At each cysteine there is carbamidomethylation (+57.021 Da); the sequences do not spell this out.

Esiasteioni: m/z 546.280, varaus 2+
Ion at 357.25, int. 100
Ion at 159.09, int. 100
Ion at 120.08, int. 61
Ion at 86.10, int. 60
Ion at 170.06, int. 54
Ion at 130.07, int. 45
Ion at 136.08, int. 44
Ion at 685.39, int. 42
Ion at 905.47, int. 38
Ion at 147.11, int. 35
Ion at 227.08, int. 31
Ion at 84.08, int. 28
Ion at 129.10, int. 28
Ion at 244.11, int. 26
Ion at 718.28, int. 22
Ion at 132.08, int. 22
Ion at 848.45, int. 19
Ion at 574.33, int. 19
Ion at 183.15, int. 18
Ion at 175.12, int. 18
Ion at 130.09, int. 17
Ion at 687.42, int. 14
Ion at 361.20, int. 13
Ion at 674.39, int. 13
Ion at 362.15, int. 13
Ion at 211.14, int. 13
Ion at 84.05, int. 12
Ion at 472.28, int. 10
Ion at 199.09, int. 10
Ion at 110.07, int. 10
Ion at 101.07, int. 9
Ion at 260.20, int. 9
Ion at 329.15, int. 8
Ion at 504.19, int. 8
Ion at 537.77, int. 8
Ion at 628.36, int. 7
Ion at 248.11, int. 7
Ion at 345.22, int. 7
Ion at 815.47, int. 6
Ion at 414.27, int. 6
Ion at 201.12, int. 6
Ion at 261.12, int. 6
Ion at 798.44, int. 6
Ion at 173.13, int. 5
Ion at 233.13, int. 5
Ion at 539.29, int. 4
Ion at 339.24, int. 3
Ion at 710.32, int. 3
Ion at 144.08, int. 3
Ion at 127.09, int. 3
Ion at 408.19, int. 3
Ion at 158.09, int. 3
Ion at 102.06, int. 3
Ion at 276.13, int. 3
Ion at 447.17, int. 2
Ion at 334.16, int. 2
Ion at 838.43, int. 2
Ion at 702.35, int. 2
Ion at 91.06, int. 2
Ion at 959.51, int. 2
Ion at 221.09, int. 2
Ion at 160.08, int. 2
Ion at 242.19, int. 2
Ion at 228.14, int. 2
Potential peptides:
1. WGYGGVDPLK (0.99)
Modified residues: none
Molecular formula: C52H74N12O14
Backbone bonds with an ion: 8 of 9
Protein match: P-type domain-containing protein (DPMN_025947, A0A9D4LRZ4)
Residues: 389-398
Protein's organism: Dreissena polymorpha
Observed mass: 1090.545 Da
Residues the ladder does not order: G5-V6
Ion assignments: y1 = 147.11, y2 = 260.20, y3 = 357.25, y4 = 472.28, y6 = 628.36, y7 = 685.39, y8 = 848.45, y9 = 905.47, b2 = 244.11, y1-H2O = 129.10, y1-NH3 = 130.09, y2-H2O = 242.19, y3-H2O = 339.24, parent-NH3++ = 537.77, int PL-CO = 183.15, int PL = 211.14, int GY = 221.09, int GGVD = 329.15, immonium K-NH3 = 84.08, immonium L/I = 86.10, immonium Y = 136.08, immonium W = 159.09

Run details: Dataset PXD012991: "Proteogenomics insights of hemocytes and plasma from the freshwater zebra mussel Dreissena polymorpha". In terms of species, the sample is from Dreissena polymorpha. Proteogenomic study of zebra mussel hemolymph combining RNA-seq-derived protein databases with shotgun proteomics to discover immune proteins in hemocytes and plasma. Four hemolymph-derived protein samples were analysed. The digestion used trypsin. Spectrometer: Q Exactive.